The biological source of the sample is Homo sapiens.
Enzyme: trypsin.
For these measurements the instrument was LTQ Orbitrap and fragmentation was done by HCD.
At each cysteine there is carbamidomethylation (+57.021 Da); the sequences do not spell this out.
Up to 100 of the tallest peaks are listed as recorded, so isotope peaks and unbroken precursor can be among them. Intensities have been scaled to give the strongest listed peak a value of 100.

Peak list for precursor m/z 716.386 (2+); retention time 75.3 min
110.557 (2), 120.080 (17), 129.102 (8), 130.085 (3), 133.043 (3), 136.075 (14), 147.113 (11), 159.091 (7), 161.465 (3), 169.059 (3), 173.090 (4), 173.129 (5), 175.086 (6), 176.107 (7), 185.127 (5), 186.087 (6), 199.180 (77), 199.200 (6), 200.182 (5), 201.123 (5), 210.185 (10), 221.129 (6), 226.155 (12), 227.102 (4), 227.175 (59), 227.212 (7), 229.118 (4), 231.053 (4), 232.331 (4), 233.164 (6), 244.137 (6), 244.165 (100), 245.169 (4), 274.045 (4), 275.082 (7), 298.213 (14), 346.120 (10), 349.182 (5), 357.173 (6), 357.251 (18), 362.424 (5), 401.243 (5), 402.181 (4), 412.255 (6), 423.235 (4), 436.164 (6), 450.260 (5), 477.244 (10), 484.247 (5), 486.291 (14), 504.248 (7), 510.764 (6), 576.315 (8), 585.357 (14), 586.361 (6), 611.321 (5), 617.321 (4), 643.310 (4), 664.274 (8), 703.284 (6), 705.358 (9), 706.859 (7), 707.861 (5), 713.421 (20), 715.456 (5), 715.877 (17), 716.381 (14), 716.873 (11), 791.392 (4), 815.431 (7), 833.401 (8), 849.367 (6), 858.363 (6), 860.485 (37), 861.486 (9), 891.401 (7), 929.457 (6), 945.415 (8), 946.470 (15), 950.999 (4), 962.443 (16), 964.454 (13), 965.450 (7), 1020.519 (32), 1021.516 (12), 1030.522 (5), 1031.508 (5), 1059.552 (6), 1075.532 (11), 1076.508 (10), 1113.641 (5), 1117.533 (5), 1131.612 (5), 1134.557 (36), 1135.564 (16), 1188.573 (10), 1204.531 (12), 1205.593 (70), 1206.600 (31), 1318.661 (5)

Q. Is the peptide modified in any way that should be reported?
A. No, nothing to report.

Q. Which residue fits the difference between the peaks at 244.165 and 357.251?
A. Spacing 113.086 -> leucine or isoleucine (L/I), residue mass 113.084.

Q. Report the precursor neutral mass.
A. 1430.757 Da, i.e. (m/z − 1.00728) × 2.

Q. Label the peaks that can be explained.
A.
Imm-F 120.08
y1-H2O 129.10
y1-NH3 130.09
Imm-C(cam) 133.04
y1 147.11
internal-LA 185.13
internal-AN 186.09
a2 199.18
a2 M+1 200.18
internal-VE-CO 201.12
y2-H2O 226.16
b2 227.18
internal-VE 229.12
y2 244.17
y2 M+1 245.17
internal-NC 275.08
b3 298.21
internal-ANC 346.12
y3 357.25
b4 412.26
internal-CFQ 436.16
y4 486.29
internal-FQVE 504.25
y8^2 510.76
y5 585.36
y5 M+1 586.36
y6 713.42
precursor^2 716.38
y7 860.49
y7 M+1 861.49
b8-NH3 929.46
b8 946.47
y8 1020.52
y8 M+1 1021.52
b9 1075.53
y9-NH3 1117.53
y9 1134.56
y9 M+1 1135.56
y10-NH3 1188.57
y10 1205.59
y10 M+1 1206.60
y11 1318.66

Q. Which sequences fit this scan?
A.
#1 LLANCFQVEIPK | high, 99%

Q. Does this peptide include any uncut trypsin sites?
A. No site was missed.

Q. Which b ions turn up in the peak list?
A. b2, b3, b4, b8 and b9.

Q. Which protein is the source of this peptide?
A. Protein argonaute-3 (AGO3, Q9H9G7), residues 32 to 43.

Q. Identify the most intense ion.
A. The peak at m/z 244.165 is assigned to y2, which represents the last 2 residues (PK), charge 1+.